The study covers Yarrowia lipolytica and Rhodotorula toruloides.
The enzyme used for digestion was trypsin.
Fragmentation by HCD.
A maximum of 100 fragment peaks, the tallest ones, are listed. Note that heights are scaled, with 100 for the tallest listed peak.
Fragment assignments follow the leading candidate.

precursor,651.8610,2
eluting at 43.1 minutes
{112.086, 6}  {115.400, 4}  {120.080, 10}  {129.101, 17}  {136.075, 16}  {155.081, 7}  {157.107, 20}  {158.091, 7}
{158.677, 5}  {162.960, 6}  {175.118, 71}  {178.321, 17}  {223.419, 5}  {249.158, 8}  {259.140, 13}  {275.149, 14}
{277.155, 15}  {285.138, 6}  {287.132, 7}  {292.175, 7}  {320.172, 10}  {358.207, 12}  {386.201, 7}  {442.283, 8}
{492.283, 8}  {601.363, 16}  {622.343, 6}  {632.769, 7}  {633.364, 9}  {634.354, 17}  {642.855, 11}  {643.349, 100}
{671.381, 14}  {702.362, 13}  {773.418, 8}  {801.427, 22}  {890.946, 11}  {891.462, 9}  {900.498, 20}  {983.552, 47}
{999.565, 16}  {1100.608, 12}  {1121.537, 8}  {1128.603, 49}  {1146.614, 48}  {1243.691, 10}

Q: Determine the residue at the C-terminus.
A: Arginine [R].

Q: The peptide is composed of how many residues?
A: Peptide length = 11 residues.

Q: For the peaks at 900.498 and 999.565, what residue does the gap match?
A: For a gap of 99.067, the match is valine (V), with residue mass 99.068.

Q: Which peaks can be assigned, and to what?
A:
175.118: y1
601.363: y5
983.552: y9
492.283: y9++
1146.614: y10
320.172: b2
702.362: b6
801.427: b7
900.498: b8
999.565: b9
1128.603: b10
157.107: y1-H2O
158.091: y1-NH3
287.132: y2-NH3
386.201: y3-NH3
292.175: a2
1100.608: a10
642.855: p-H2O++
643.349: p-NH3++
155.081: int(PG)
112.086: R-NH3 immonium
136.075: Y immonium

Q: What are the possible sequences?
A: RYPGVEVVVER [99%]

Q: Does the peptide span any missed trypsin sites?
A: Total missed: 1 (after R1).

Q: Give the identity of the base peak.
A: m/z 643.349 corresponds to p-NH3++, i.e. the whole peptide after loss of ammonia.

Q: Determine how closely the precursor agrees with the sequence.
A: Since the calculated m/z is 651.8619, the error works out to -1.3 ppm.